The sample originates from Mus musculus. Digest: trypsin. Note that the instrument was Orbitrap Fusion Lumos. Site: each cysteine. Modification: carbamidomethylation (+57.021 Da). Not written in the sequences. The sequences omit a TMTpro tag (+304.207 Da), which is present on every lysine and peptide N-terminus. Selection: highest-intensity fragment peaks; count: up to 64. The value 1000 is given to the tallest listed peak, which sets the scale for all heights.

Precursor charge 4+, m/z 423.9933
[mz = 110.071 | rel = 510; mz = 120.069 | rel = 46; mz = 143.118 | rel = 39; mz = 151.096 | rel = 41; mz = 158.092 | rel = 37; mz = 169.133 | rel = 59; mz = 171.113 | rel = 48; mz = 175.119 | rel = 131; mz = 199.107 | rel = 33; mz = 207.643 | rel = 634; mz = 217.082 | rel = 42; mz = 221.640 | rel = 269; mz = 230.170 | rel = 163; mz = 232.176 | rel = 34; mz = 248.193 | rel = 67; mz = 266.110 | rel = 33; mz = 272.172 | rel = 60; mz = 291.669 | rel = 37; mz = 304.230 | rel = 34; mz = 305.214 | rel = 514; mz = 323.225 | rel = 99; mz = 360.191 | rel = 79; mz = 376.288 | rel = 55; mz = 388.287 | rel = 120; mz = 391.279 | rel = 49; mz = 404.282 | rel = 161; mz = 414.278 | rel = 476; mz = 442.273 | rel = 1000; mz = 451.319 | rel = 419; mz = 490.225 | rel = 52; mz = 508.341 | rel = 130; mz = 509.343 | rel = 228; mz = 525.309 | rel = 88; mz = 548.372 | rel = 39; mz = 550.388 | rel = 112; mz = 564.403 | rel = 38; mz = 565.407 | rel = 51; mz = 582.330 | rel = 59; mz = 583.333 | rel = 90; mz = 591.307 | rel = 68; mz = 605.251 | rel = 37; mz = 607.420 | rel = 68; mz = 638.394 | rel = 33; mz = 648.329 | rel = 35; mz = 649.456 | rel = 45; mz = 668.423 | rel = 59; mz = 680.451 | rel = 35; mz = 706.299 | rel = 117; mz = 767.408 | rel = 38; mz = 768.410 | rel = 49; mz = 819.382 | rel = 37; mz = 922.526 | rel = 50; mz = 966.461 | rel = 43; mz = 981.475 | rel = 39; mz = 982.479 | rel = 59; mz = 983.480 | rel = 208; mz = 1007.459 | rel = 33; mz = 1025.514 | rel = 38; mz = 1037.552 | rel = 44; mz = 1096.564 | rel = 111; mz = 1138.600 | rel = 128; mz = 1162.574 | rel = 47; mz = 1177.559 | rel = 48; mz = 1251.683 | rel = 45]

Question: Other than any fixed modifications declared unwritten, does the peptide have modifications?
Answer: None to report.

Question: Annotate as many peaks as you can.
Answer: {"110.07": "immonium H", "221.64": "b1²⁺", "305.21": "whole tag", "414.28": "a1", "442.27": "b1", "451.32": "y1", "607.42": "y2", "638.39": "b3-H2O", "922.53": "y5", "1037.55": "y6", "1138.60": "y7", "1251.68": "y8"}

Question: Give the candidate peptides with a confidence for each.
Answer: HITDEADRK (confident, 99%)

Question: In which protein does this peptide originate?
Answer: Tropomyosin alpha-4 chain (Tpm4, Q6IRU2), residues 117 to 125.